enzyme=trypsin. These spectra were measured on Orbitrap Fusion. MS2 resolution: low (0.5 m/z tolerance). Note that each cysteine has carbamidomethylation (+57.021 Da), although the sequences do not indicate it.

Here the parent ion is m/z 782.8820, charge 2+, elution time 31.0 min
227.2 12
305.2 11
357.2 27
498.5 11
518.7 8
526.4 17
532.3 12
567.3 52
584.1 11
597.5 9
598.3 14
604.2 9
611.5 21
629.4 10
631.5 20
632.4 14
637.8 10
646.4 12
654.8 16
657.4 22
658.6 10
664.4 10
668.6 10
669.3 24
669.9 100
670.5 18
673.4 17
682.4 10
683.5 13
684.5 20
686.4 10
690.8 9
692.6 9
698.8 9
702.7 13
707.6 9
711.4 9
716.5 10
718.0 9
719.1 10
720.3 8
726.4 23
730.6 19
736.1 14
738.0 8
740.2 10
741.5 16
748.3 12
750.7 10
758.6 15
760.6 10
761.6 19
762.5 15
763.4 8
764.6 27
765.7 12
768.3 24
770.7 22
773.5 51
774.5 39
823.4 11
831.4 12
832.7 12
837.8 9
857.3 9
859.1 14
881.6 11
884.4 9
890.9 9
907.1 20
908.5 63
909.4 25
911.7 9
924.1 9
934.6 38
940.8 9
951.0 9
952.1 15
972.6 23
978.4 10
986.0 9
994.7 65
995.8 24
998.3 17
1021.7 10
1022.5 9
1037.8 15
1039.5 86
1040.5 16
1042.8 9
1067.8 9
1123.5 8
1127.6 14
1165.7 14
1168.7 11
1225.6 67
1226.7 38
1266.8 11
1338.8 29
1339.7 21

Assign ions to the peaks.
567.3 = y5, 682.4 = y6, 908.5 = y8, 1039.5 = y9, 1225.6 = y11, 1338.8 = y12, 669.9 = y12++, 726.4 = y13++, 227.2 = b2, 526.4 = b5, 657.4 = b6, 1127.6 = b10, 629.4 = a6, 773.5 = parent-H2O++, 658.6 = b6 isotope, 909.4 = y8 isotope, 1040.5 = y9 isotope, 1226.7 = y11 isotope, 1339.7 = y12 isotope

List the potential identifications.
ILLGEMEPDEGSFK
Reliability: very strong

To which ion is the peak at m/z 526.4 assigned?
The peak at m/z 526.4 belongs to b5, i.e. the first 5 residues (ILLGE), charge 1+.

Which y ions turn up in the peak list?
y5, y6, y8, y9, y11, y12 and y13.

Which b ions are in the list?
b2, b5, b6 and b10.

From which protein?
ABC transporter ATP-binding protein (B2M23_19760, A0AAC9QXN5), residues 364 to 377; number of other genes with the same peptide: 1.